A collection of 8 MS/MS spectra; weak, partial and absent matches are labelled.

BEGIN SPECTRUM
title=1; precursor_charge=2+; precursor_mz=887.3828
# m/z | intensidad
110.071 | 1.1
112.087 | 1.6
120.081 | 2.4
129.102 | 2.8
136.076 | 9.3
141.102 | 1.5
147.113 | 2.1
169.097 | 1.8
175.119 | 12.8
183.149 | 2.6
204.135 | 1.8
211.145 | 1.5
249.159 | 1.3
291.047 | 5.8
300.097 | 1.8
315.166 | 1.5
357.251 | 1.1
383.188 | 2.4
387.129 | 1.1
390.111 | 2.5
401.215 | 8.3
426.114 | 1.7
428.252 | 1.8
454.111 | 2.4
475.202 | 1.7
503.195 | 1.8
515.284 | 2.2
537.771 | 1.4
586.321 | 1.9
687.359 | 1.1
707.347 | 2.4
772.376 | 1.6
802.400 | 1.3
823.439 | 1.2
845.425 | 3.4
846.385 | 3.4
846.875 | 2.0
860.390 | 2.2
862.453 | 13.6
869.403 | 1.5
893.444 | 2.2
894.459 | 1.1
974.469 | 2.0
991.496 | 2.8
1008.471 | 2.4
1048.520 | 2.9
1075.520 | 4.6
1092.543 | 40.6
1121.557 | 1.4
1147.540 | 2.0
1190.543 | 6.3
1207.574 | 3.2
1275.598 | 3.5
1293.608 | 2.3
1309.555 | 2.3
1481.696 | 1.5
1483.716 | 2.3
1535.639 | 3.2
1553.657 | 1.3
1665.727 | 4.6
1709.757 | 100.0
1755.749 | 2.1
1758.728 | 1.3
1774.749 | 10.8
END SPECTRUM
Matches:
* C(pyrocam)M(ox)YIDTEGTFRPER [90%]
Calculated monoisotopic mass: 1772.7498 Da
Cleavages seen: 8 of 13
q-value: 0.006
Residues the ladder does not order: C1-M2, G8-R11, P12-E13
Peak assignments:
* 175.119 = y1
* 401.215 = y3
* 862.453 = y7
* 991.496 = y8
* 1092.543 = y9
* 1207.574 = y10
* 1483.716 = y12
* 291.047 = b2
* 454.111 = b3
* 687.359 = y5-NH3
* 845.425 = y7-NH3
* 974.469 = y8-NH3
* 1075.520 = y9-NH3
* 537.771 = y9-H2O(2+)
* 1190.543 = y10-NH3
* 390.111 = b3-CH4SO
* 503.195 = b4-CH4SO
* 1309.555 = b11-CH4SO
* 1535.639 = b13-CH4SO
* 426.114 = a3
* 112.087 = immonium R-NH3
* 120.081 = immonium F
* 136.076 = immonium Y

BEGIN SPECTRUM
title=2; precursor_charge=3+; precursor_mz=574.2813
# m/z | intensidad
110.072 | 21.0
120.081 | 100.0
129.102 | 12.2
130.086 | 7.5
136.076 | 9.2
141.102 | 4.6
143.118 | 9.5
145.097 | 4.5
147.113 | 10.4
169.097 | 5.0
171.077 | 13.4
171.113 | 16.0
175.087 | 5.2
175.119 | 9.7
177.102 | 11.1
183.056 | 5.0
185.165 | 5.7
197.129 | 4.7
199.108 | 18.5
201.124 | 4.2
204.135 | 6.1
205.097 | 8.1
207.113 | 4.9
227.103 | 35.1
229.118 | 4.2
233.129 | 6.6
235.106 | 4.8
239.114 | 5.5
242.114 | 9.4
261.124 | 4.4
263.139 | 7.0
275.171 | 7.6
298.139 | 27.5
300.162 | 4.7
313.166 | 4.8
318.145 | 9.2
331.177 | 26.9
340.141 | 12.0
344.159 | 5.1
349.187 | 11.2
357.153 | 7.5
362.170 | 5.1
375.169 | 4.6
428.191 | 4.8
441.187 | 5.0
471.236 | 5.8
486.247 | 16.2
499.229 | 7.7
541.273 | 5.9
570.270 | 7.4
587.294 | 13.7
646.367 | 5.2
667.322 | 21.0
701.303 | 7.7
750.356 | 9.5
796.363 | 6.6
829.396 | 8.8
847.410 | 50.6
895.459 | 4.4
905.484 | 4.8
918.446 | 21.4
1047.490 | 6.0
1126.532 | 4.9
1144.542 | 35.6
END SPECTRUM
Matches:
* LGFSTAPEAPYTHW(ox)K [75%]
Peak assignments:
* 147.113 = y1
* 349.187 = y2
* 486.247 = y3
* 587.294 = y4
* 750.356 = y5
* 847.410 = y6
* 918.446 = y7
* 1047.490 = y8
* 1144.542 = y9
* 171.113 = b2
* 129.102 = y1-H2O
* 130.086 = y1-NH3
* 331.177 = y2-H2O
* 570.270 = y4-NH3
* 829.396 = y6-H2O
* 1126.532 = y9-H2O
* 143.118 = a2
* 141.102 = int(AP-CO)
* 169.097 = int(AP)
* 177.102 = int(GF-CO)
* 199.108 = int(PE-CO)
* 205.097 = int(GF)
* 207.113 = int(FS-CO)
* 227.103 = int(PE)
* 233.129 = int(PY-CO)
* 235.106 = int(FS)
* 239.114 = int(TH)
* 261.124 = int(PY)
* 298.139 = int(APE)
* 340.141 = int(HW(ox))
* 344.159 = int(PYT-H2O)
* 362.170 = int(PYT)
* 441.187 = int(THW(ox))
* 499.229 = int(PYTH)
* 701.303 = int(PYTHW(ox))
* 110.072 = immonium H
* 120.081 = immonium F
* 136.076 = immonium Y

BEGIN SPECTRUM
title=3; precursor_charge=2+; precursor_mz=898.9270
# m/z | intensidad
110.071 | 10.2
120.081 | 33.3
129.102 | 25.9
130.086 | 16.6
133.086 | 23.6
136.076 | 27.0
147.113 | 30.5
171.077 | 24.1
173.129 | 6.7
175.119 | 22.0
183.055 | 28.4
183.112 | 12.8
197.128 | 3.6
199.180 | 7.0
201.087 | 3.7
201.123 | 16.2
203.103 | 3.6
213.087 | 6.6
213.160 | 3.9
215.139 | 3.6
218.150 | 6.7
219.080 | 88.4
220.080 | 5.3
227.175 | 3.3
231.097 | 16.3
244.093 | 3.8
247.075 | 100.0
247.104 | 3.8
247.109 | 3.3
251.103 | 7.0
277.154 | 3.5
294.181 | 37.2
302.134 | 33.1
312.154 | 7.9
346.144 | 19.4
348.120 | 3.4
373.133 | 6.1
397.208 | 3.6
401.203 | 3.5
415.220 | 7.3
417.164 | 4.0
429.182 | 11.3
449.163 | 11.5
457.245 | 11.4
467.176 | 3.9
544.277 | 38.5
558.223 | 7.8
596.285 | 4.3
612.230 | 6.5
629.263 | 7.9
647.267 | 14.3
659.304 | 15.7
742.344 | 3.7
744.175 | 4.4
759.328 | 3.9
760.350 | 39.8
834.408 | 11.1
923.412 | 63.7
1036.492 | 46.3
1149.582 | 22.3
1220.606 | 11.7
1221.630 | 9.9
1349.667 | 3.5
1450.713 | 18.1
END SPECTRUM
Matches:
* DMVTEALIYTDSYFK selected as M+1 [99%]
Calculated monoisotopic mass: 1794.8386 Da
Cleavages seen: 13 of 14
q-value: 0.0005
Residues the ladder does not order: D1-M2
Peak assignments:
* 147.113 = y1
* 294.181 = y2
* 457.245 = y3
* 544.277 = y4
* 659.304 = y5
* 923.412 = y7
* 1149.582 = y9
* 1220.606 = y10
* 1349.667 = y11
* 1450.713 = y12
* 247.075 = b2
* 346.144 = b3
* 647.267 = b6
* 760.350 = b7
* 1036.492 = b9
* 129.102 = y1-H2O
* 130.086 = y1-NH3
* 277.154 = y2-NH3
* 429.182 = b4-H2O
* 558.223 = b5-H2O
* 629.263 = b6-H2O
* 742.344 = b7-H2O
* 219.080 = a2
* 173.129 = int(VT-CO)
* 183.112 = int(VT-H2O)
* 199.180 = int(LI-CO)
* 201.087 = int(EA)
* 201.123 = int(VT)
* 203.103 = int(TE-CO)
* 213.087 = int(TE-H2O)
* 227.175 = int(LI)
* 231.097 = int(TE)
* 251.103 = int(SY)
* 302.134 = int(TEA)
* 401.203 = int(VTEA)
* 415.220 = int(TEAL)
* 467.176 = int(YTDS)
* 120.081 = immonium F
* 136.076 = immonium Y

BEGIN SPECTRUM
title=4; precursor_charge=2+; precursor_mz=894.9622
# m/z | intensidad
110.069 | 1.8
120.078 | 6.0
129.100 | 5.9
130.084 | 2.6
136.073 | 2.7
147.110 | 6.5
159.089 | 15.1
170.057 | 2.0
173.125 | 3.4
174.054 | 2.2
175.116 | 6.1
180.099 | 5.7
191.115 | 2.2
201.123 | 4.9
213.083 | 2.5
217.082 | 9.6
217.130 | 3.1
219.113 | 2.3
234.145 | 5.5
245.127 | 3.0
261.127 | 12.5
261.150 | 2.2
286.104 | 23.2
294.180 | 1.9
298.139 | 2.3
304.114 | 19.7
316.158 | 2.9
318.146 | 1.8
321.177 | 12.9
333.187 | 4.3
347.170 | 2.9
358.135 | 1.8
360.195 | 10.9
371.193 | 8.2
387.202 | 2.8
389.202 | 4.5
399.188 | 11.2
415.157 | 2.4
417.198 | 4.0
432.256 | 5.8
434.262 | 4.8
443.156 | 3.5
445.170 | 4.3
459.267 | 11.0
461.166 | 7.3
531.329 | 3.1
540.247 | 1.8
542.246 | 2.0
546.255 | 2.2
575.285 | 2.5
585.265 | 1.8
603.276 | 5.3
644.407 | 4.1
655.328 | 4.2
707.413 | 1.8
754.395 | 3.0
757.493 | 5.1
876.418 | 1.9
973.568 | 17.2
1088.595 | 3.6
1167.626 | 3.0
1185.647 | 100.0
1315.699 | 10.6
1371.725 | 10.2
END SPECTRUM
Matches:
* TDSLWPDSELLVVASR selected as M+1 [99%]
Calculated monoisotopic mass: 1786.9101 Da
Cleavages seen: 12 of 15
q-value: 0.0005
Residues the ladder does not order: T1-D2, S8-E9, A14-S15
Peak assignments:
* 175.116 = y1
* 333.187 = y3
* 432.256 = y4
* 531.329 = y5
* 644.407 = y6
* 757.493 = y7
* 973.568 = y9
* 1088.595 = y10
* 1185.647 = y11
* 1371.725 = y12
* 217.082 = b2
* 304.114 = b3
* 417.198 = b4
* 603.276 = b5
* 245.127 = y2-NH3
* 316.158 = y3-NH3
* 1167.626 = y11-H2O
* 286.104 = b3-H2O
* 399.188 = b4-H2O
* 585.265 = b5-H2O
* 389.202 = a4
* 575.285 = a5
* 201.123 = int(SL)
* 387.202 = int(SLW)
* 542.246 = int(PDSEL)
* 655.328 = int(PDSELL)
* 159.089 = immonium W

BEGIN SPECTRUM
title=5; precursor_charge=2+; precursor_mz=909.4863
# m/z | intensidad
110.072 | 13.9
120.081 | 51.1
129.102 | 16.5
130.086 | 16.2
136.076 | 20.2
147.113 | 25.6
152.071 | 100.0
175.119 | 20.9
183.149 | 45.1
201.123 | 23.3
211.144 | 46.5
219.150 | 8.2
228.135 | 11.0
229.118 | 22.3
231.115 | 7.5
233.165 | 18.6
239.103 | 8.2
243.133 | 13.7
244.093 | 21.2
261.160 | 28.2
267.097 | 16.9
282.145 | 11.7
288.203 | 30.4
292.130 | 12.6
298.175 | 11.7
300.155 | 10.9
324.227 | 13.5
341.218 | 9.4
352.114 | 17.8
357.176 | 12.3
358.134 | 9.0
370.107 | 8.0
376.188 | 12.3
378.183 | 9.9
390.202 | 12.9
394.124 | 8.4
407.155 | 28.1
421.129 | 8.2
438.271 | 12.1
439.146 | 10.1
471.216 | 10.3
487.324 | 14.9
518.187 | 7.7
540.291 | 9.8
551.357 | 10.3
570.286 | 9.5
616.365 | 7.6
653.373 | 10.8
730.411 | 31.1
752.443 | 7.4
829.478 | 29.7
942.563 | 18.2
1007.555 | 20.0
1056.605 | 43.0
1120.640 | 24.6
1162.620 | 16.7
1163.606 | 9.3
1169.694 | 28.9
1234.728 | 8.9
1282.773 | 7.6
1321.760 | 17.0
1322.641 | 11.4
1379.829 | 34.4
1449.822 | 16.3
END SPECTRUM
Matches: no confident match

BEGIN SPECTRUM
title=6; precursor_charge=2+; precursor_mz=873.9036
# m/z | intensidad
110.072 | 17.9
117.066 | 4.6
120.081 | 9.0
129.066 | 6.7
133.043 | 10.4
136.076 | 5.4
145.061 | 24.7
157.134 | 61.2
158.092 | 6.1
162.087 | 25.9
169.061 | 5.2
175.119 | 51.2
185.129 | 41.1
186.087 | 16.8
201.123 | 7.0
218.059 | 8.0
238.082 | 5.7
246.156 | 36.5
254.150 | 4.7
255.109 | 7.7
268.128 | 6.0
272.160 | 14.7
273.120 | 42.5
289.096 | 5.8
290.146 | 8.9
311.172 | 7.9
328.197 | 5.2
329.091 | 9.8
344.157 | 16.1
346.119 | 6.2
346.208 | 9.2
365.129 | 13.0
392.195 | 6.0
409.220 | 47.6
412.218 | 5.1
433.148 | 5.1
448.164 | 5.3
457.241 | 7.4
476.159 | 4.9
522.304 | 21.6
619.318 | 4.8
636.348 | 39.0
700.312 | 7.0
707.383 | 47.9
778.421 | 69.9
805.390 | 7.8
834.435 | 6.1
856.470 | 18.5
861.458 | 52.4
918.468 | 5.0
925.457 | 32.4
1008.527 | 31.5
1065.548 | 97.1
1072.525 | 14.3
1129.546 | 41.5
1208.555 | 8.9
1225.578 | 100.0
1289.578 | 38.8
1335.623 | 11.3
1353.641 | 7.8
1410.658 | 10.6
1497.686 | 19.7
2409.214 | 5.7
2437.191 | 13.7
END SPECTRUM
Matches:
* ALSGQC(cam)GFM(ox)AANLYAR selected as M+1 [80%]
* ALSGQ(deam)C(cam)GFM(ox)AANLYAR [10%]
Peak assignments (best match):
* 175.119 = y1
* 246.156 = y2
* 409.220 = y3
* 522.304 = y4
* 636.348 = y5
* 707.383 = y6
* 778.421 = y7
* 925.457 = y8
* 1072.525 = y9
* 1129.546 = y10
* 1289.578 = y11
* 185.129 = b2
* 272.160 = b3
* 457.241 = b5
* 158.092 = y1-NH3
* 392.195 = y3-NH3
* 619.318 = y5-NH3
* 861.458 = y8-CH4SO
* 1008.527 = y9-CH4SO
* 1065.548 = y10-CH4SO
* 1225.578 = y11-CH4SO
* 1353.641 = y12-CH4SO
* 1410.658 = y13-CH4SO
* 1497.686 = y14-CH4SO
* 254.150 = b3-H2O
* 311.172 = b4-H2O
* 157.134 = a2
* 117.066 = int(SG-CO)
* 145.061 = int(SG)
* 186.087 = int(GQ)
* 201.123 = int(LS)
* 218.059 = int(C(cam)G)
* 255.109 = int(SGQ-H2O)
* 273.120 = int(SGQ)
* 289.096 = int(QC(cam))
* 346.119 = int(GQC(cam))
* 365.129 = int(C(cam)GF)
* 433.148 = int(SGQC(cam))
* 120.081 = immonium F
* 133.043 = immonium C(cam)
* 136.076 = immonium Y

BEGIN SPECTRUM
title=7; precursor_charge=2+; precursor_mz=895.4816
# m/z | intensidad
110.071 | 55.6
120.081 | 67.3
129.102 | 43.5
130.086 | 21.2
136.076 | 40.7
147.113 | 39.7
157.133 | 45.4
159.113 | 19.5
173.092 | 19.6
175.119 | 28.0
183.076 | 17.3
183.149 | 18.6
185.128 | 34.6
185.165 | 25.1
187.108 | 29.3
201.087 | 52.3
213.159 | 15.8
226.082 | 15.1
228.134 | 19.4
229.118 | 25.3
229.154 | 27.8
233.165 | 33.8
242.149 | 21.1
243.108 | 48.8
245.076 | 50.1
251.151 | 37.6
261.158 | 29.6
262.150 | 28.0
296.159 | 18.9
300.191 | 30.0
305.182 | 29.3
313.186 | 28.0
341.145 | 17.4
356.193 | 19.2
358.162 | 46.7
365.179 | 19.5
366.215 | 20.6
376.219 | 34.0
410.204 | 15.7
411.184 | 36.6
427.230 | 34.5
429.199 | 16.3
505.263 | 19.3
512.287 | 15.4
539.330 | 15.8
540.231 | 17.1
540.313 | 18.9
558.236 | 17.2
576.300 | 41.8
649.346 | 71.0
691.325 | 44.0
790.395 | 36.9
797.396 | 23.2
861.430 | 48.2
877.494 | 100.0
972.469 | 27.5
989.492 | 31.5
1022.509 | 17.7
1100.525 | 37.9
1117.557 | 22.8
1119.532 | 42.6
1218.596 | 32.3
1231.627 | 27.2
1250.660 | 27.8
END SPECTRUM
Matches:
* AIQNINGTTPPGFLHPL [85%]
Calculated monoisotopic mass: 1788.9523 Da
Cleavages seen: 7 of 16
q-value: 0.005
Termini: one end was not made by the enzyme
Residues the ladder does not order: A1-I2, N6-T9, P10-L14, P16-L17
Peak assignments:
* 229.154 = y2
* 366.215 = y3
* 877.494 = y8
* 1250.660 = y12
* 185.128 = b2
* 313.186 = b3
* 427.230 = b4
* 540.313 = b5
* 296.159 = b3-NH3
* 410.204 = b4-NH3
* 157.133 = a2
* 356.193 = int(IQN)
* 512.287 = int(PPGFL)
* 649.346 = int(PPGFLH)
* 110.071 = immonium H
* 120.081 = immonium F

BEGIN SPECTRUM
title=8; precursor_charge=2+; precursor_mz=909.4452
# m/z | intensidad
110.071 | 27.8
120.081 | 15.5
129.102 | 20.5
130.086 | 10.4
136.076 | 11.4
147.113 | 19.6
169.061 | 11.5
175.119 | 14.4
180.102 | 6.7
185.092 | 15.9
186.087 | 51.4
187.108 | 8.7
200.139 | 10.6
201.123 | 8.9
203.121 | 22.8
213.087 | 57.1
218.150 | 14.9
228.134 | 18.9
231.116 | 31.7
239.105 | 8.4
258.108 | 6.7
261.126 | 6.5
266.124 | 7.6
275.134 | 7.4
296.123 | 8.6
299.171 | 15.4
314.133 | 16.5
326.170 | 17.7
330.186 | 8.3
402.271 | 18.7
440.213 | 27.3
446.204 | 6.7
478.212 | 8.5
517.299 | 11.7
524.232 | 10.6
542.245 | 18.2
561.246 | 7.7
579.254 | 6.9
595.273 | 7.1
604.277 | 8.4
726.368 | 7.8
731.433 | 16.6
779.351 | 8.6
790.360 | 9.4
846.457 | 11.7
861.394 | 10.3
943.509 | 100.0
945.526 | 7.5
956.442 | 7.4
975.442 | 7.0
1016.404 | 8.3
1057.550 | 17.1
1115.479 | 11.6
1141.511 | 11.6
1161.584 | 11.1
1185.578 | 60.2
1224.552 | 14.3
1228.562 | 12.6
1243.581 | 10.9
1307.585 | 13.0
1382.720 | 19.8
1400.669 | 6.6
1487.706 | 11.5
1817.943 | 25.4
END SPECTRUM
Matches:
* MVVSSQPINAWEWNR selected as M+1 [99%]
Calculated monoisotopic mass: 1815.8726 Da
Cleavages seen: 9 of 14
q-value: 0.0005
Residues the ladder does not order: M1-V2, S5-Q6, P7-I8, E12-N14
Peak assignments:
* 175.119 = y1
* 604.277 = y4
* 790.360 = y5
* 861.394 = y6
* 975.442 = y7
* 1185.578 = y9
* 1400.669 = y11
* 1487.706 = y12
* 231.116 = b2
* 330.186 = b3
* 203.121 = a2

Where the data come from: Species in the dataset: Spodoptera frugiperda and Trichoplusia ni. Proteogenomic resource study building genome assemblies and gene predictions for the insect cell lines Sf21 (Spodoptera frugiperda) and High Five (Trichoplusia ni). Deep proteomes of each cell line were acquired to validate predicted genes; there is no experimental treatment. Peptides were generated by digestion with trypsin. Fragments with a clear isotope pattern were recalculated as singly charged ions.